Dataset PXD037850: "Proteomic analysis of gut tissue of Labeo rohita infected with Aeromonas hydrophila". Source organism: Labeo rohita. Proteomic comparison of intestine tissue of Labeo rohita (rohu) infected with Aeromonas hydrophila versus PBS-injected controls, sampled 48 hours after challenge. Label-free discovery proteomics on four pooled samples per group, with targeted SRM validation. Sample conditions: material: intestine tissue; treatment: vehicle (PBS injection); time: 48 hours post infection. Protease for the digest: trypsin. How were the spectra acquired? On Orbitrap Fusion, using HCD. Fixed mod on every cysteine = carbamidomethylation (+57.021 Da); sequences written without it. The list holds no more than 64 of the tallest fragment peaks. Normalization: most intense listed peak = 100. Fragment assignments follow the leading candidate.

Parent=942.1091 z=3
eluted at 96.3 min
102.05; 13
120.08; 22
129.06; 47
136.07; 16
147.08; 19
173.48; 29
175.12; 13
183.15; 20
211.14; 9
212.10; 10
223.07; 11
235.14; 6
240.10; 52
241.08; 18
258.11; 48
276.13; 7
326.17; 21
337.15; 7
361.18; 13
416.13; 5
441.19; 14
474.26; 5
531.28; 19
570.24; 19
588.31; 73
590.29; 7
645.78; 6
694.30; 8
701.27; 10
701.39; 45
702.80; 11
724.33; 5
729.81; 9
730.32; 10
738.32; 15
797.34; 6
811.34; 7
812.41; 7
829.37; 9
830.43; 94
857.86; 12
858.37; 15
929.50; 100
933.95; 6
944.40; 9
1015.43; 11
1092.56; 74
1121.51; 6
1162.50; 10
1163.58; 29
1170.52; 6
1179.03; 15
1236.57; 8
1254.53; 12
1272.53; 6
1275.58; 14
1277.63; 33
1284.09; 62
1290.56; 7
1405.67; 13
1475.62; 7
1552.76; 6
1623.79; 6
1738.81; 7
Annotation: 175.12 -> y1; 361.18 -> y3; 474.26 -> y4; 531.28 -> y5; 588.31 -> y6; 701.39 -> y7; 830.43 -> y8; 929.50 -> y9; 1092.56 -> y10; 1163.58 -> y11; 1277.63 -> y12; 1552.76 -> y14; 1623.79 -> y15; 1738.81 -> y16; 1121.51 -> y20²⁺; 1179.03 -> y21²⁺; 1284.09 -> y23²⁺; 258.11 -> b2; 1272.53 -> b11; 1170.52 -> y21-NH3²⁺; 1275.58 -> y23-NH3²⁺; 240.10 -> b2-H2O; 241.08 -> b2-NH3; 337.15 -> b3-H2O; 1254.53 -> b11-H2O; 857.86 -> b15-H2O²⁺; 102.05 -> a1; 183.15 -> int(PL-CO); 211.14 -> int(PL); 276.13 -> int(FQ); 326.17 -> int(PLD); 441.19 -> int(PLDD); 570.24 -> int(PLDDE); 701.27 -> int(PLDDEM); 120.08 -> immonium F; 136.07 -> immonium Y; 858.37 -> b15-H2O²⁺+i
Proposed sequence: EQPLDDEMKDAFQNAYVELGGLGER (firm, 99%)
Mods: none
Chemical formula: C121H186N32O44S
Precursor error: +1.2 ppm
Stretches of unproven order: E1-Q2, P3-L4, D6-K9, F12-Q13, G23-E24